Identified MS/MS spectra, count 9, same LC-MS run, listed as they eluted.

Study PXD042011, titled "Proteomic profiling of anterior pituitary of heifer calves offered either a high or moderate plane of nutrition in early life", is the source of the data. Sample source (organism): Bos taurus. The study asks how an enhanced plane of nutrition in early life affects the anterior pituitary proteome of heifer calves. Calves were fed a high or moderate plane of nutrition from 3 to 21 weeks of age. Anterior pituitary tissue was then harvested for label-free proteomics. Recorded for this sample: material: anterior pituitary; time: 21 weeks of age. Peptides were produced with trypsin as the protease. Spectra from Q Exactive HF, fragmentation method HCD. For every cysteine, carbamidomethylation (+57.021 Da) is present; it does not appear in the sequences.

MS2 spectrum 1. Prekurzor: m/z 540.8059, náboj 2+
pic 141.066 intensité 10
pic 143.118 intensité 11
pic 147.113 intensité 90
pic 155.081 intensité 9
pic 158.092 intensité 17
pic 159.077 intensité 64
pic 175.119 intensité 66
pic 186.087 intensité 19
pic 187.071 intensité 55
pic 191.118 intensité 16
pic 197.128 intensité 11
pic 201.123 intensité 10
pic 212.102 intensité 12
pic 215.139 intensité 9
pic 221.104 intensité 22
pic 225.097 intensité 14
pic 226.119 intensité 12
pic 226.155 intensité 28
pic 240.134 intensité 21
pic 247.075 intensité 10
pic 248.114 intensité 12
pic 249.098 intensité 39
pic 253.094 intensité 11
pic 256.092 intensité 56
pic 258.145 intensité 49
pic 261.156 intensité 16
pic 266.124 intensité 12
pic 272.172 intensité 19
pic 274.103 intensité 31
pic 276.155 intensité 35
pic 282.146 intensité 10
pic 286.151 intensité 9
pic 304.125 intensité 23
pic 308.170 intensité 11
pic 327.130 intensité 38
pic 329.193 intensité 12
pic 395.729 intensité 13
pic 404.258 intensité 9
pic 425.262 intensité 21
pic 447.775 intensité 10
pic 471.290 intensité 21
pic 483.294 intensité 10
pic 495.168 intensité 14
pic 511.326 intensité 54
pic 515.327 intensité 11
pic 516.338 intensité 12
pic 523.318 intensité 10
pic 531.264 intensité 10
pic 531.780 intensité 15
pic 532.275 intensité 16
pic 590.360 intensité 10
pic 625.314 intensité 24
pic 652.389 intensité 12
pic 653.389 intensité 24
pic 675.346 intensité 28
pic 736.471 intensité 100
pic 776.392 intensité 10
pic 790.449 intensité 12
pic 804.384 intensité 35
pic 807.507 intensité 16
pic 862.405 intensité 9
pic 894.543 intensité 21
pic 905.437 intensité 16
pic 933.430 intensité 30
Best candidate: DASAPKPGPLK (99%)
Modified residues: none
Bond coverage: 6 of 10
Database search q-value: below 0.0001
From protein: Cytoskeleton-associated protein 5 (CKAP5, A0AAA9T894)
Protein positions: 534-544
Taxon: Bos taurus
Observed mass: 1079.597 Da
Assignments:
147.113	y1+
155.081	internal PG
159.077	a2+
187.071	b2+
226.155	internal PK
256.092	b3-H2O+
274.103	b3+
327.130	b4-H2O+
404.258	y8++
447.775	y9++
483.294	y10++
511.326	y5+
736.471	y7+
804.384	b9-NH3+
807.507	y8+
894.543	y9+

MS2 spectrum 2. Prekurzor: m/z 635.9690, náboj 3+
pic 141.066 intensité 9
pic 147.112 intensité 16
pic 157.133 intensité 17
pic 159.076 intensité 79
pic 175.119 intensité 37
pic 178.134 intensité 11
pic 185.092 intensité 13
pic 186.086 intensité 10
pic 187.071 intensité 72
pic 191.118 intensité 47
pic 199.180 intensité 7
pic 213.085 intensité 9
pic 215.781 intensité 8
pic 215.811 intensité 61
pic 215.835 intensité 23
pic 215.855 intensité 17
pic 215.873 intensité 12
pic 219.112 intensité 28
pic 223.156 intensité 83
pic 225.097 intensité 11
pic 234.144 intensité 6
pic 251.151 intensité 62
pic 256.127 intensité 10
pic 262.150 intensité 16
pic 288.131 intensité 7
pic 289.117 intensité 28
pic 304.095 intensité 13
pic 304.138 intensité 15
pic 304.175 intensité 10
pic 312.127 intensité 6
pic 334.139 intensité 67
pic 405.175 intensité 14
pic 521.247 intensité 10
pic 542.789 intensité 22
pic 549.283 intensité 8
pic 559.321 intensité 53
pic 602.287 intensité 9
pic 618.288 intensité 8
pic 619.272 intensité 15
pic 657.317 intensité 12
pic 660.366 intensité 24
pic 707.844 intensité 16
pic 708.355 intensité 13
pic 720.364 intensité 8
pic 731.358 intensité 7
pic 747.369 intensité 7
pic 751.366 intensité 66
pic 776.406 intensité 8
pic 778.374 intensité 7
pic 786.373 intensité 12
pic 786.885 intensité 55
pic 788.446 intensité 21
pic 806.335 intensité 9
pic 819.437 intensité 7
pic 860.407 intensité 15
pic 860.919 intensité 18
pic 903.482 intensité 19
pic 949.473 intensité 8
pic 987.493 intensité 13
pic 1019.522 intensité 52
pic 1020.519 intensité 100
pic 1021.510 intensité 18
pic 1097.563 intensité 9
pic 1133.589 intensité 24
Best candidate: DAFASTSEGHDKTPVSTR (99%)
Modified residues: none
Bond coverage: 10 of 17
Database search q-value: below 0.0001
From protein: Family with sequence similarity 169 member A (FAM169A, A0A3Q1LX85)
Protein positions: 325-342
Taxon: Bos taurus
Observed mass: 1904.885 Da
Assignments:
159.076	a2+
175.119	y1+
187.071	b2+
334.139	b3+
405.175	b4+
549.283	y10++
559.321	y5+
657.317	y12++
660.366	y6+
707.844	y13++
751.366	y14++
778.374	y15-NH3++
786.885	y15++
860.407	y16++
903.482	y8+
1097.563	y10+

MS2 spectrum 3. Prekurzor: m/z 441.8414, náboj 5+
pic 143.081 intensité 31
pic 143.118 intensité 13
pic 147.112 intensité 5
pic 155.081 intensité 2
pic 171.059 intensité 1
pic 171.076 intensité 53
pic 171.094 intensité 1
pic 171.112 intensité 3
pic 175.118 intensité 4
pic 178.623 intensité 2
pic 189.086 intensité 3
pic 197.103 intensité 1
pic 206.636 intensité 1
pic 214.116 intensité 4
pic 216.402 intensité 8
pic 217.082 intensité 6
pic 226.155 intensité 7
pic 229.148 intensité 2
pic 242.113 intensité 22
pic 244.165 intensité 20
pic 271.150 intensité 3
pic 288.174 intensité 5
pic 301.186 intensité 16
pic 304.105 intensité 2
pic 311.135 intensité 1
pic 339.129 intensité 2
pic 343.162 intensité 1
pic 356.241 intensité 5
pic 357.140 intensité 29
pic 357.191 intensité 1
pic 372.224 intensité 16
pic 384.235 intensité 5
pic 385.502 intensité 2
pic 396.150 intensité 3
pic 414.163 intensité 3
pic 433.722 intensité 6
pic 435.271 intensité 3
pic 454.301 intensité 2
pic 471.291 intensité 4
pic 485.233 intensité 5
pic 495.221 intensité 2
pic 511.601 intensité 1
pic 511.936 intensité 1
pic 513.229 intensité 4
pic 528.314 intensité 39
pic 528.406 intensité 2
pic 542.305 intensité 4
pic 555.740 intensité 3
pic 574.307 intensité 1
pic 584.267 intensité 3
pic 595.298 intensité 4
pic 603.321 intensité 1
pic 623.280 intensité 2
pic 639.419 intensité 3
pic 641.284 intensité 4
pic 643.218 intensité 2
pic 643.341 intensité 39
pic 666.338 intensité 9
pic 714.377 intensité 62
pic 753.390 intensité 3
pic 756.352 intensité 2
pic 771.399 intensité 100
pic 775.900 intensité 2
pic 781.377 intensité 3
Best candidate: GRGITGIEDKESWHGKPLPK (90%)
Modified residues: none
Bond coverage: 9 of 19
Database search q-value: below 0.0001
From protein: Transketolase (TKT, Q6B855)
Protein positions: 245-264
Taxon: Bos taurus
Observed mass: 2204.171 Da
Assignments:
147.112	y1+
197.103	b2-NH3+
226.155	y2-H2O+
244.165	y2+
271.150	b3+
356.241	a4+
384.235	b4+
454.301	y4+
542.305	b6+
574.307	y15+++
639.419	y6+
775.900	y13++

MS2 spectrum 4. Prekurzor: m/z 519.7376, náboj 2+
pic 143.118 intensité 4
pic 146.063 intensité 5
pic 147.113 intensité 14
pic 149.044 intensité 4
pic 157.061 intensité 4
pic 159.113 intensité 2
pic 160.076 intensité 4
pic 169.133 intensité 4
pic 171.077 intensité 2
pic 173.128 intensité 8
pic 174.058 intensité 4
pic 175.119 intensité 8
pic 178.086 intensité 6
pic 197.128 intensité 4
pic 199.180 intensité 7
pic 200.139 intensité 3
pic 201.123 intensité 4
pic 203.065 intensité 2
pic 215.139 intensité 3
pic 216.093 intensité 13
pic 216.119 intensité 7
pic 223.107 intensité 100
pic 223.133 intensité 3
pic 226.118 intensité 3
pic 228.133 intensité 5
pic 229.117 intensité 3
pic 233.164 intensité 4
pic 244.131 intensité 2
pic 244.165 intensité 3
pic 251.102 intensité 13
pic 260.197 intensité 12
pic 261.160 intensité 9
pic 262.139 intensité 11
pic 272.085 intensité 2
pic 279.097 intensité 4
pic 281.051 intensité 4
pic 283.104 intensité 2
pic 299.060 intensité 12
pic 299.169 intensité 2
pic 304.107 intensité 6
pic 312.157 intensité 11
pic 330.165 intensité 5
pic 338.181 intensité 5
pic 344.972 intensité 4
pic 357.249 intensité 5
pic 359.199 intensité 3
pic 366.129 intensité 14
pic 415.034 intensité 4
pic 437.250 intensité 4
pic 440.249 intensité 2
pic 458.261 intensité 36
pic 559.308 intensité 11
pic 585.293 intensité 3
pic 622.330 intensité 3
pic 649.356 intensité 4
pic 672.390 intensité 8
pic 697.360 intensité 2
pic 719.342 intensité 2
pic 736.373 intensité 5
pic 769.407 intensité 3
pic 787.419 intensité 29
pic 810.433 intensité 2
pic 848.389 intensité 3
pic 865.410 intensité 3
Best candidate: (ac)-MENGQVYR (90%)
Modified residues: acetylation on the N-terminus
Bond coverage: 6 of 7
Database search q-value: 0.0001
From protein: CKLF like MARVEL transmembrane domain containing 6 (CMTM6, A0AAA9TGQ9)
Protein positions: 1-8
Taxon: Bos taurus
Observed mass: 1037.461 Da
Assignments:
146.063	a1+
174.058	b1+
175.119	y1+
338.181	y2+
437.250	y3+
622.330	y5+
719.342	y6-NH3+
736.373	y6+
848.389	y7-NH3+
865.410	y7+

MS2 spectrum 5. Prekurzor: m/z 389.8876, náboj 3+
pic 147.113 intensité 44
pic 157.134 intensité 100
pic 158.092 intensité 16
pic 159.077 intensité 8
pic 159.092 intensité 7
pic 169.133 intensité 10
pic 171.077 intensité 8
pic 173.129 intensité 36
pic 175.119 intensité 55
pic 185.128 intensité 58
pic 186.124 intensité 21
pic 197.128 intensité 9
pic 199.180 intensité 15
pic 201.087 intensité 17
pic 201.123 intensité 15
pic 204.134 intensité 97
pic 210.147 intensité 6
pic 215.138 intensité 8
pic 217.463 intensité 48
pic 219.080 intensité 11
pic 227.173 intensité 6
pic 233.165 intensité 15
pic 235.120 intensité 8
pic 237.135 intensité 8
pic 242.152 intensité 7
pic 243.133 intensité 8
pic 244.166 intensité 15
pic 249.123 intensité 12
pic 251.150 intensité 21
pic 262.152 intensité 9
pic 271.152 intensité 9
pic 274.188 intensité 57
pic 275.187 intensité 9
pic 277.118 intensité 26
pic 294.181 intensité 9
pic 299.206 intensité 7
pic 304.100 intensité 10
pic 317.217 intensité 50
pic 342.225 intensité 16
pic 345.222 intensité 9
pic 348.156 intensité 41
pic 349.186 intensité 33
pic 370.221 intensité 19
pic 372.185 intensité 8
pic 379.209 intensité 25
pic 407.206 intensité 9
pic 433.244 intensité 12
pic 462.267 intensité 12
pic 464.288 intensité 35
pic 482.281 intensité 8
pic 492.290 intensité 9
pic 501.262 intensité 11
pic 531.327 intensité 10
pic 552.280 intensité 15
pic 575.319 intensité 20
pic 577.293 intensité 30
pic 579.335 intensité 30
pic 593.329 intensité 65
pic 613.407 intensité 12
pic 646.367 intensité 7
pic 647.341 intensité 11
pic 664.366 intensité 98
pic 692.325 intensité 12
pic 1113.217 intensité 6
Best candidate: LHQLVDLSSR (90%)
Modified residues: none
Bond coverage: 8 of 9
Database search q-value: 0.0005
From protein: Heat shock protein family A (Hsp70) member 12B (HSPA12B, A0A3Q1MFK9)
Protein positions: 255-264
Taxon: Bos taurus
Observed mass: 1166.641 Da
Assignments:
158.092	y1-NH3+
175.119	y1+
251.150	b2+
262.152	y2+
349.186	y3+
379.209	b3+
462.267	y4+
492.290	b4+
577.293	y5+

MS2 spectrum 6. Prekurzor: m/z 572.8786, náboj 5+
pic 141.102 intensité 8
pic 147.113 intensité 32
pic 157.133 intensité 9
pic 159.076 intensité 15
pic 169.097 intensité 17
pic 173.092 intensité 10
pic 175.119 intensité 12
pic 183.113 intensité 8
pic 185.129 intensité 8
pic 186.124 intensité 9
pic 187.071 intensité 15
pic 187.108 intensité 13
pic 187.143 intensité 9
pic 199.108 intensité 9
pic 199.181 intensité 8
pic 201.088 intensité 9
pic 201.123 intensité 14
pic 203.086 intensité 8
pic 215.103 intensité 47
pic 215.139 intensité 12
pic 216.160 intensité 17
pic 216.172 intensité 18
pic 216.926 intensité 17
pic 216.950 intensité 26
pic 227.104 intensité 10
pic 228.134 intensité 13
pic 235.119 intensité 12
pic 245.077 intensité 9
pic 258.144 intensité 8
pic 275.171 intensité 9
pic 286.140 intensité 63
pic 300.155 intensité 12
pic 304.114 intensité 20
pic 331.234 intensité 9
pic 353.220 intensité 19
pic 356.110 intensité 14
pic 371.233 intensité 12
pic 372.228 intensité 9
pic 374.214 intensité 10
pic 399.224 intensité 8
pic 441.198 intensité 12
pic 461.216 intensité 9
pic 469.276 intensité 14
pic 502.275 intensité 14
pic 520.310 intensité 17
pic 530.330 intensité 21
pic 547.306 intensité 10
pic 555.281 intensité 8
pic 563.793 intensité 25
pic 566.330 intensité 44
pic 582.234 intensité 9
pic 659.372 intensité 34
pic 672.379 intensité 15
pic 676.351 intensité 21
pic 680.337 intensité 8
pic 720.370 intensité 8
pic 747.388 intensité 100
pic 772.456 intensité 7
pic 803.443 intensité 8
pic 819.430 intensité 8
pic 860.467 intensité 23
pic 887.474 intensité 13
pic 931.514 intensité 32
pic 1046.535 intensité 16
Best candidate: APEPHVEEDDDELDGKLNYKPPPQK (90%)
Modified residues: none
Bond coverage: 6 of 24
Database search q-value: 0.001
Observed mass: 2859.357 Da
Assignments:
141.102	a2+
147.113	y1+
169.097	b2+
258.144	y2-NH3+
275.171	y2+
372.228	y3+
469.276	y4+
566.330	y5+
Probable second peptide in the scan: VDAIAETDLAK (2+, m/z 573.31): b2+ 215.103, b3+ 286.140, y3+ 331.234, b4+ 399.224, y5+ 547.306, y6+ 676.351, y7+ 747.388, y8+ 860.467, y9+ 931.514, y10+ 1046.535

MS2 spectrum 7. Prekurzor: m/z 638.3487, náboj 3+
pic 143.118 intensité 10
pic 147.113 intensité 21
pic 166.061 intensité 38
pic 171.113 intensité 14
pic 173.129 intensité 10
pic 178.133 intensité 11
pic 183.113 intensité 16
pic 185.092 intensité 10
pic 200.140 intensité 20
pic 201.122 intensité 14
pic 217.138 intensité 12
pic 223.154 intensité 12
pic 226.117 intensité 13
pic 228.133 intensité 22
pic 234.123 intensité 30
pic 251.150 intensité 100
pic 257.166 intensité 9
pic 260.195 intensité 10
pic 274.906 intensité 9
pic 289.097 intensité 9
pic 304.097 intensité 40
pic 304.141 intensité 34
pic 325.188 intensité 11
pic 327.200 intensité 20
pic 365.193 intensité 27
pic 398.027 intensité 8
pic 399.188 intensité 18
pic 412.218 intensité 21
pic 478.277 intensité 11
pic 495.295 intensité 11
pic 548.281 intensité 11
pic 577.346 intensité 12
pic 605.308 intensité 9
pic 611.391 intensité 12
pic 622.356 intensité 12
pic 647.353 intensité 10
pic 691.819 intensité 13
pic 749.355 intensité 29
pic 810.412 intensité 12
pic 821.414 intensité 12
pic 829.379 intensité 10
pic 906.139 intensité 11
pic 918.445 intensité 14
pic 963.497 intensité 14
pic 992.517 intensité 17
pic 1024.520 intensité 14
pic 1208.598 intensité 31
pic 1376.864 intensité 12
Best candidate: LHNLVKPSVDYVCQLK (99%)
Modified residues: only the fixed ones
Bond coverage: 11 of 15
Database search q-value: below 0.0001
From protein: Glutathione S-transferase LANCL1 (LANCL1, F1MVX2)
Protein positions: 240-255
Taxon: Bos taurus
Observed mass: 1912.024 Da
Assignments:
147.113	y1+
223.154	a2+
251.150	b2+
260.195	y2+
327.200	internal NLV
365.193	b3+
399.188	internal PSVD
478.277	b4+
548.281	y4+
577.346	b5+
647.353	y5+
810.412	y6+
1024.520	y8+
1208.598	y10+

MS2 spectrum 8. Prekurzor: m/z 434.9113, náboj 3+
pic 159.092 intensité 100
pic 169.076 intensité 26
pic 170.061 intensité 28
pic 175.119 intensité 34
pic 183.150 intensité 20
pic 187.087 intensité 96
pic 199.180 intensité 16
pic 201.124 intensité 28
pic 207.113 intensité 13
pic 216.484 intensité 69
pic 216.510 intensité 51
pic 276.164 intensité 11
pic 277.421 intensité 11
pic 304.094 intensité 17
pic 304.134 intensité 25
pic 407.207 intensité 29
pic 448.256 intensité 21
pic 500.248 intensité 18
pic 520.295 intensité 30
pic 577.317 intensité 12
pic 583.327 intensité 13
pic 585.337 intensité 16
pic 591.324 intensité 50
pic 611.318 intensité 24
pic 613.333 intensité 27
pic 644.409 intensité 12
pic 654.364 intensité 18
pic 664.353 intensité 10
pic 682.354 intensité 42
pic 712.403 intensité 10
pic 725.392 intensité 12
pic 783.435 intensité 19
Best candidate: LDRDIVALMTR (99%)
Modified residues: none
Bond coverage: 7 of 10
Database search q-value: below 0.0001
From protein: DNA topoisomerase 2 (TOP2B, A0AAA9T1Q6)
Protein positions: 246-256
Taxon: Bos taurus
Observed mass: 1301.712 Da
Assignments:
175.119	y1+
201.124	a2+
276.164	y2+
407.207	y3+
500.248	b4+
520.295	y4+
585.337	a5+
591.324	y5+
613.333	b5+
712.403	b6+
783.435	b7+

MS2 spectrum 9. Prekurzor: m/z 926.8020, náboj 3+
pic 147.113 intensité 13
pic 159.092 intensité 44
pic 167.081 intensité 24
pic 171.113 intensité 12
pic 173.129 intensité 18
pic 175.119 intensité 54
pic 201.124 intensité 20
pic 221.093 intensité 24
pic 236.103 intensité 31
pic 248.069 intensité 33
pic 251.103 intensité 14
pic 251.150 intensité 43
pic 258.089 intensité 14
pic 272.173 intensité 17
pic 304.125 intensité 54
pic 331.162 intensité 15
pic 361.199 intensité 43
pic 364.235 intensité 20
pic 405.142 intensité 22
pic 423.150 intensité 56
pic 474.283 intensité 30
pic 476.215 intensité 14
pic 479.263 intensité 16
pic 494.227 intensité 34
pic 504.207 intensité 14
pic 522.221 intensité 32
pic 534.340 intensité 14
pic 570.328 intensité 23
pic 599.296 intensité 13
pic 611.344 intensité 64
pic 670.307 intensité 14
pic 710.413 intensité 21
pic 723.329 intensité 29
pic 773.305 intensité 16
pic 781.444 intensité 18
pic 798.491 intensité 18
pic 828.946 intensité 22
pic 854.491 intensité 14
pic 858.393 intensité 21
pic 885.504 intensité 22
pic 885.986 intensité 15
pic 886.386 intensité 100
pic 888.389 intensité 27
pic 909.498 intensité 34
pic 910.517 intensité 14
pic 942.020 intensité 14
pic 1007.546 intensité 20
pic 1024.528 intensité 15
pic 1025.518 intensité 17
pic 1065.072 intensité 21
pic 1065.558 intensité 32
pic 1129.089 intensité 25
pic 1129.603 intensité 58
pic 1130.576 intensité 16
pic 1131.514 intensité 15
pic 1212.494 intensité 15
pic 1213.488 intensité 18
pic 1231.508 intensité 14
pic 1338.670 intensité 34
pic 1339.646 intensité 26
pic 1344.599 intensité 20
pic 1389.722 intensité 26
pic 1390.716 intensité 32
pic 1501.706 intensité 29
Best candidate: YGSDVQDMILSNAMADRIPIAVSGVR (90%)
Modified residues: none
Bond coverage: 11 of 25
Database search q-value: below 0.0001
Observed mass: 2777.384 Da
Assignments:
175.119	y1+
221.093	b2+
405.142	b4-H2O+
423.150	b4+
494.227	a5+
504.207	b5-H2O+
522.221	b5+
534.340	y10++
570.328	y6-H2O+
781.444	y8-NH3+
798.491	y8+
828.946	y16++
885.504	y17++
942.020	y18++
1007.546	y19++
1065.072	y20++
1129.089	y21++